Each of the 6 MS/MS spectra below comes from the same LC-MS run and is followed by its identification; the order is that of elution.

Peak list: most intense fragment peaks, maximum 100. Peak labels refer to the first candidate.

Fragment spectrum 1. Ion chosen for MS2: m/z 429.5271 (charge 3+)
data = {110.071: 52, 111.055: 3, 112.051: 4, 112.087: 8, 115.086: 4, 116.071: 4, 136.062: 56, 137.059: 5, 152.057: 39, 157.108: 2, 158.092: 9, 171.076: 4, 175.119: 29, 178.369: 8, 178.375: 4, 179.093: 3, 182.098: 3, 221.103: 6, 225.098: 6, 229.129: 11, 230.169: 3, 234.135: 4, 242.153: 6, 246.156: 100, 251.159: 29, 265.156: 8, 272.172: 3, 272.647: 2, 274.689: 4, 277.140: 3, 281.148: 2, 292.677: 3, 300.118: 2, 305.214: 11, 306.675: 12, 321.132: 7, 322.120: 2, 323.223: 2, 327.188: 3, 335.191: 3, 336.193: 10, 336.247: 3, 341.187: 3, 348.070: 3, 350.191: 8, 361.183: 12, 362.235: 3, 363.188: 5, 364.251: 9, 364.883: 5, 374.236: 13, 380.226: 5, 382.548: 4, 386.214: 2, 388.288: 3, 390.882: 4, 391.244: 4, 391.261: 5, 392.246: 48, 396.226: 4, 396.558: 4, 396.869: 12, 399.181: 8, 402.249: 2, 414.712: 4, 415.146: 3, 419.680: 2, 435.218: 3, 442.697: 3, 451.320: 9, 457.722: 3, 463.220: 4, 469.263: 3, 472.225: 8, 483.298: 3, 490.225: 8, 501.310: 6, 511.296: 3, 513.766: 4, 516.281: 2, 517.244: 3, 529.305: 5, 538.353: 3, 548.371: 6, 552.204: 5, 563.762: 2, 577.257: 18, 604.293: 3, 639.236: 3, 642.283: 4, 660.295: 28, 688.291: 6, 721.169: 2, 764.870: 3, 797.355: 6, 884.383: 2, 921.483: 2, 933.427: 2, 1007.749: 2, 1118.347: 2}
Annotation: 175.119: y(1) +R, 246.156: y(2) +A, 361.183: y(3) +D, 490.225: y(4) +E, 577.257: y(5) +S, 392.246: b(1) +(tmtpro)-S, 529.305: b(2) +H, 265.156: b(2) 2+, 797.355: b(4) +T(ph)S, 399.181: b(4) 2+, 157.108: y(1)-H2O, 158.092: y(1)-NH3, 229.129: y(2)-NH3, 660.295: y(6)-H3PO4, 511.296: b(2)-H2O, 306.675: b(3)-H3PO4 2+, 350.191: b(4)-H3PO4 2+, 414.712: b(5)-H3PO4 2+, 472.225: b(6)-H3PO4 2+, 364.251: a(1), 501.310: a(2), 396.869: precursor-H3PO4 3+, 110.071: Imm-H, 112.087: Imm-R-NH3, 305.214: intact tag
Peptide matches:
1. (tmtpro)-SHT(ph)SEDAR (prob. 0.99)
Matched intensity: 52%; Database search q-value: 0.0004; Species: Mus musculus; Stretches of unproven order: none

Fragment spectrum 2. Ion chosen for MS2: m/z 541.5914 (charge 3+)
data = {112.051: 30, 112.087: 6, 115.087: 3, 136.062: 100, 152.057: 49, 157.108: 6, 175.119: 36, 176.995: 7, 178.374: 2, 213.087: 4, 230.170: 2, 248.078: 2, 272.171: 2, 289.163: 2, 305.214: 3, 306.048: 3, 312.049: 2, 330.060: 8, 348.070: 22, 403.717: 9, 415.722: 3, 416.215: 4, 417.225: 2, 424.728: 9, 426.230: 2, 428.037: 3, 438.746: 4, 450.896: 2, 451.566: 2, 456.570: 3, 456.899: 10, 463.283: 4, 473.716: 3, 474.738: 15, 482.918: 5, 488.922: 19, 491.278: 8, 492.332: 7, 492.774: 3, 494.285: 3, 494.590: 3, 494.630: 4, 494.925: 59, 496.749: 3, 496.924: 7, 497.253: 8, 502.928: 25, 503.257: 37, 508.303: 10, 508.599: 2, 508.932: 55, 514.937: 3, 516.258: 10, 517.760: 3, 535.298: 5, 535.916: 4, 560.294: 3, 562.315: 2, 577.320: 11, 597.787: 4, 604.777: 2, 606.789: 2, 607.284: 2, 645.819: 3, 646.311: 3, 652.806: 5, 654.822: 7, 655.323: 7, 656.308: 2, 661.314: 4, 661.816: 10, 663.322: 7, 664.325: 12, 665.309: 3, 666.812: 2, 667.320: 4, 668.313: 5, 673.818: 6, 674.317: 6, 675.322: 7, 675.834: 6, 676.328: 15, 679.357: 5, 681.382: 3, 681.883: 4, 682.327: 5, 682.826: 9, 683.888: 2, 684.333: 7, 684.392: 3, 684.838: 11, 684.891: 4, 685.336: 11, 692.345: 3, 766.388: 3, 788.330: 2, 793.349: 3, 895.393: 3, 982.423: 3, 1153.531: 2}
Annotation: 175.119: y(1) +R, 494.285: y(3) +YR, 473.716: y(6) 2+ +RDT(ph), 491.278: b(2) +(tmtpro)-GE, 562.315: b(3) +A, 417.225: b(5) 2+ +DR, 474.738: b(6) 2+ +D, 157.108: y(1)-H2O, 577.320: y(4)-H3PO4, 289.163: y(4)-H3PO4 2+, 692.345: y(5)-H3PO4, 424.728: y(6)-H3PO4 2+, 517.760: y(8)-H3PO4 2+, 516.258: b(7)-H3PO4 2+, 597.787: b(8)-H3PO4 2+, 675.834: b(9)-H3PO4 2+, 463.283: a(2), 508.932: precursor-H3PO4 3+, 535.916: precursor-NH3 3+, 112.087: Imm-R-NH3, 305.214: intact tag
Peptide matches:
1. (tmtpro)-GEADRDT(ph)YRR (prob. 0.99)
Matched intensity: 22%; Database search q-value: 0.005; Stretches of unproven order: G1-E2, Y8-R9

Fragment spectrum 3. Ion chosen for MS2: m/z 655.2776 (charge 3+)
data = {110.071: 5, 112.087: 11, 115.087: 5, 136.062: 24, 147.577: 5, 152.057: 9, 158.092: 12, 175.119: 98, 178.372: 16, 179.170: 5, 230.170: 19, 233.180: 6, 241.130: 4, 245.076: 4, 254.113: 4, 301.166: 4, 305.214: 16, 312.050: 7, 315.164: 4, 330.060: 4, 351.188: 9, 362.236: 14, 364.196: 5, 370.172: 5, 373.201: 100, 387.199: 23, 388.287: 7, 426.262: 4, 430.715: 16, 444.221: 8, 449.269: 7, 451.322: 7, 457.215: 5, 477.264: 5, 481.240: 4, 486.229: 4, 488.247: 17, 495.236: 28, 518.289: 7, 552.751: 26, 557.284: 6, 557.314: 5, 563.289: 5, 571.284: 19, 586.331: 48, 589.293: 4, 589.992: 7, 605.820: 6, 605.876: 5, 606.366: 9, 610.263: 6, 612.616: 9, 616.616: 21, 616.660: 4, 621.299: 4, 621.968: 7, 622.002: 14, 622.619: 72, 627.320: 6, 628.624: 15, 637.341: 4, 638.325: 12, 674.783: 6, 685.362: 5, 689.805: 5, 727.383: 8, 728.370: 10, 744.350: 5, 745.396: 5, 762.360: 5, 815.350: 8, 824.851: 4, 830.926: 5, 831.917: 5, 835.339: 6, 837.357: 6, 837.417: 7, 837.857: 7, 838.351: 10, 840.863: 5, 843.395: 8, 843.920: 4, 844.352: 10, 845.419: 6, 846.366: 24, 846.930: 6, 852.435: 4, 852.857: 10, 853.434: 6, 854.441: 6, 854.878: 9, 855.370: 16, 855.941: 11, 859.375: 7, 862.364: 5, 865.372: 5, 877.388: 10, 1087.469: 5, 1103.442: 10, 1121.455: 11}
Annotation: 175.119: y(1) +R, 387.199: y(3) +PD, 488.247: y(4) +T, 745.396: y(6) +TR, 373.201: y(6) 2+, 430.715: y(7) 2+ +D, 495.236: y(8) 2+ +E, 552.751: y(9) 2+ +D, 610.263: y(10) 2+ +D, 674.783: y(11) 2+ +E, 362.236: b(1) +(tmtpro)-G, 449.269: b(2) +S, 158.092: y(1)-NH3, 370.172: y(3)-NH3, 627.320: y(5)-NH3, 727.383: y(6)-H2O, 728.370: y(6)-NH3, 364.196: y(6)-H2O 2+, 843.395: y(7)-NH3, 486.229: y(8)-H2O 2+, 1087.469: y(9)-NH3, 518.289: b(3)-H3PO4, 762.360: b(5)-H3PO4, 877.388: b(6)-H3PO4, 1121.455: b(8)-H3PO4, 689.805: b(10)-H3PO4 2+, 846.366: b(13)-H3PO4 2+, 622.619: precursor-H3PO4 3+, 245.076: int. ED, 112.087: Imm-R-NH3, 305.214: intact tag
Peptide matches:
1. (tmtpro)-GSS(ph)EDDEDTRTPDR (prob. 0.95)
Matched intensity: 51%; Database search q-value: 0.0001; Species: Mus musculus; Stretches of unproven order: T9-R10, P12-D13

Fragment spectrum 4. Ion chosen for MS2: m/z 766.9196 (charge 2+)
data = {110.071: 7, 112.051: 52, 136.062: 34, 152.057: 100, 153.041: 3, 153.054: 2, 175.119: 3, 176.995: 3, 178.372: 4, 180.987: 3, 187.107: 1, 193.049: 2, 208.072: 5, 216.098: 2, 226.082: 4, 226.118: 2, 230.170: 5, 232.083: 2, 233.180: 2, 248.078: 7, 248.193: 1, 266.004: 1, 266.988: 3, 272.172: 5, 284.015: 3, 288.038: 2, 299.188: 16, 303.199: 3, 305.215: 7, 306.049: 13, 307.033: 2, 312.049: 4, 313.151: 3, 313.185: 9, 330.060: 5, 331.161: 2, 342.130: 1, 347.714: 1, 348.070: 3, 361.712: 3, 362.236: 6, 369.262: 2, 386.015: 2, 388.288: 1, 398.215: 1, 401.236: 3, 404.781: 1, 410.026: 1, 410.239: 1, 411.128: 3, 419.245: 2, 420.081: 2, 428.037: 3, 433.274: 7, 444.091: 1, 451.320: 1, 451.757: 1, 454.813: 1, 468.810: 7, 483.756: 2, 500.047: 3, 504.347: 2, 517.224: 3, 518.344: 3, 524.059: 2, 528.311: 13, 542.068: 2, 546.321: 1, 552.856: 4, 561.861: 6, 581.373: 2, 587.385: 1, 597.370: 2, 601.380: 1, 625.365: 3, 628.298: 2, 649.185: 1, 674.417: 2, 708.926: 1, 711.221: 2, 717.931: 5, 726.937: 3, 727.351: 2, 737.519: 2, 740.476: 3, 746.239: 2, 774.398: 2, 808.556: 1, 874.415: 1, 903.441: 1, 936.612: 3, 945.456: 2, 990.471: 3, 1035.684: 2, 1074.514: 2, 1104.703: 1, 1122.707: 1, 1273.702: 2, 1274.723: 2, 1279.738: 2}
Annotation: 331.161: y(3) +PQS, 737.519: b(1) +(tmtpro)-K(tmtpro), 808.556: b(2) +A, 936.612: b(3) +Q, 1035.684: b(4) +V, 518.344: b(4) 2+, 216.098: y(2)-H2O, 313.151: y(3)-H2O, 1104.703: b(5)-H3PO4, 552.856: b(5)-H3PO4 2+, 601.380: b(6)-H3PO4 2+, 717.931: precursor-H3PO4 2+, 305.215: intact tag
Peptide matches:
1. (tmtpro)-K(tmtpro)AQVS(ph)PQS (prob. 0.85)
2. (tmtpro)-K(tmtpro)AQVSPQS(ph) (prob. 0.05)
Matched intensity: 8%; Species: Mus musculus; Stretches of unproven order: P6-S8

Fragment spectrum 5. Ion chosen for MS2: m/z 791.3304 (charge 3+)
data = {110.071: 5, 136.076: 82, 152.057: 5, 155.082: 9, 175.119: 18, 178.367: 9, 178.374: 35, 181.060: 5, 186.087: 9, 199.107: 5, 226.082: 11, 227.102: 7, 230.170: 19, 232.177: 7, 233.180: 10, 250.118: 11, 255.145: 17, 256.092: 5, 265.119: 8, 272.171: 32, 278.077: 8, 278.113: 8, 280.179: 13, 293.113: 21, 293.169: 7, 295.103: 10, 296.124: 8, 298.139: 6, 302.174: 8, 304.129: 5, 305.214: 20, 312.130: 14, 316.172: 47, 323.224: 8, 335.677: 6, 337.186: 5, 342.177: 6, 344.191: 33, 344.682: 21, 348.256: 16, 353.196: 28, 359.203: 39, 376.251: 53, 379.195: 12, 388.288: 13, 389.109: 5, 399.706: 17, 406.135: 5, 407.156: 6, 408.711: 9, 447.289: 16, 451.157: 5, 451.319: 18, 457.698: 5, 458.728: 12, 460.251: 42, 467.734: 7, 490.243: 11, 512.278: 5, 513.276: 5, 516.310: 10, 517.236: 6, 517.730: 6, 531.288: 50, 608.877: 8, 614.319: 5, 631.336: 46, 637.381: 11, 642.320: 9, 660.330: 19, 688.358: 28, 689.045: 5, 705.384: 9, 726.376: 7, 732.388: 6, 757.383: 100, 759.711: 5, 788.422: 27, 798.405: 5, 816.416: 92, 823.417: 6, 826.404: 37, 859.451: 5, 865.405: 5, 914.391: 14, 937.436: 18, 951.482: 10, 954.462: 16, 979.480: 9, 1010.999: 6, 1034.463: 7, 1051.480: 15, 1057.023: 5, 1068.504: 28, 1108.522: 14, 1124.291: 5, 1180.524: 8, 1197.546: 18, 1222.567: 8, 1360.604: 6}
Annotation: 175.119: y(1) +R, 272.171: y(2) +P, 359.203: y(3) +S, 460.251: y(4) +T, 531.288: y(5) +A, 660.330: y(6) +E, 757.383: y(7) +P, 379.195: y(7) 2+, 376.251: b(1) +(tmtpro)-A, 447.289: b(2) +A, 914.391: b(6), 255.145: y(2)-NH3, 342.177: y(3)-NH3, 513.276: y(5)-H2O, 642.320: y(6)-H2O, 826.404: y(8)-H3PO4, 954.462: y(9)-H3PO4, 1068.504: y(10)-H3PO4, 1197.546: y(11)-H3PO4, 1360.604: y(12)-H3PO4, 516.310: b(3)-H3PO4, 631.336: b(4)-H3PO4, 688.358: b(5)-H3PO4, 816.416: b(6)-H3PO4, 979.480: b(7)-H3PO4, 1108.522: b(8)-H3PO4, 1222.567: b(9)-H3PO4, 348.256: a(1), 186.087: int. GQ, 199.107: int. PE-CO, 227.102: int. PE, 265.119: int. YE-CO, 293.113: int. YE, 298.139: int. PEA, 407.156: int. YEN, 136.076: Imm-Y, 305.214: intact tag
Peptide matches:
1. (tmtpro)-AAS(ph)DGQYENQS(ph)PEATSPR (prob. 0.99)
Matched intensity: 58%; Species: Mus musculus; Stretches of unproven order: S3-Q6, Y7-S11

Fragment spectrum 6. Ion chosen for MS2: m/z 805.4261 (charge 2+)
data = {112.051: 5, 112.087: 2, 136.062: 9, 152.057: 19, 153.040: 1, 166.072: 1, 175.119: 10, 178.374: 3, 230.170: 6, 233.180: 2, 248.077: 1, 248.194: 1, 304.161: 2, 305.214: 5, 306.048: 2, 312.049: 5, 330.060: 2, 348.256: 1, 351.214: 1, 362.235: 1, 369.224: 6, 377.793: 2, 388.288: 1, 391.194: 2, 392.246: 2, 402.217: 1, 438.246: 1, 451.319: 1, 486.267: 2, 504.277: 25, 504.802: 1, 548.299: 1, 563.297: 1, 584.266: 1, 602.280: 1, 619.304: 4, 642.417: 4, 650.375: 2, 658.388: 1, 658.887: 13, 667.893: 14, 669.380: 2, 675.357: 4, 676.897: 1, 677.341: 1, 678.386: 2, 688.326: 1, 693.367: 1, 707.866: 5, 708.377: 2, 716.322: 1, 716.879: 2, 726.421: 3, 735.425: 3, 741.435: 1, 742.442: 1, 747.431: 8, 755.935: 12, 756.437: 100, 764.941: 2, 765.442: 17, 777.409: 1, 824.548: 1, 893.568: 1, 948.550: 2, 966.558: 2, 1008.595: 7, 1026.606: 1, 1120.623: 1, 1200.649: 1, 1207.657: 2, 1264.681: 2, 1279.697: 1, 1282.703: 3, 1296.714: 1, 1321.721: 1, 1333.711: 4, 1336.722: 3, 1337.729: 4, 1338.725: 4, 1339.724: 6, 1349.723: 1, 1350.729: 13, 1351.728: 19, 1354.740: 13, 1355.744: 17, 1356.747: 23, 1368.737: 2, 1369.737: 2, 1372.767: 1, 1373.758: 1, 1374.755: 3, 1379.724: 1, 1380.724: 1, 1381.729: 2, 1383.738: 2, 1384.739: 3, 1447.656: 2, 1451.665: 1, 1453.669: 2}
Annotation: 175.119: y(1) +R, 304.161: y(2) +E, 391.194: y(3) +S, 504.277: y(4) +L, 619.304: y(5) +D, 392.246: b(1) +(tmtpro)-S, 824.548: b(2) +K(tmtpro), 486.267: y(4)-H2O, 602.280: y(5)-NH3, 688.326: y(6)-H3PO4, 1120.623: y(7)-H3PO4, 893.568: b(3)-H3PO4, 1008.595: b(4)-H3PO4, 504.802: b(4)-H3PO4 2+, 669.380: b(7)-H3PO4 2+, 756.437: precursor-H3PO4 2+, 112.087: Imm-R-NH3, 305.214: intact tag
Peptide matches:
1. (tmtpro)-SK(tmtpro)S(ph)DLSER (prob. 0.99)
Matched intensity: 34%; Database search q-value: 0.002; Species: Mus musculus; Stretches of unproven order: none

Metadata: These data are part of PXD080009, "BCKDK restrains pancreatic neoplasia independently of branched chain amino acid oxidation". Species of origin: Mus musculus. Mouse pancreas tissue from a KRAS G12D PanIN model was analysed to study the role of BCKDK and BCKDH complex loss in pancreatic neoplasia. Phosphopeptides were enriched and quantified with TMT 16-plex labelling. Recorded for this sample: material: pancreas tissue; extract: phosphopeptide enrichment (Fe-NTA). Digestion enzyme: trypsin. For these measurements the instrument was Orbitrap Fusion Lumos and fragmentation was done by HCD.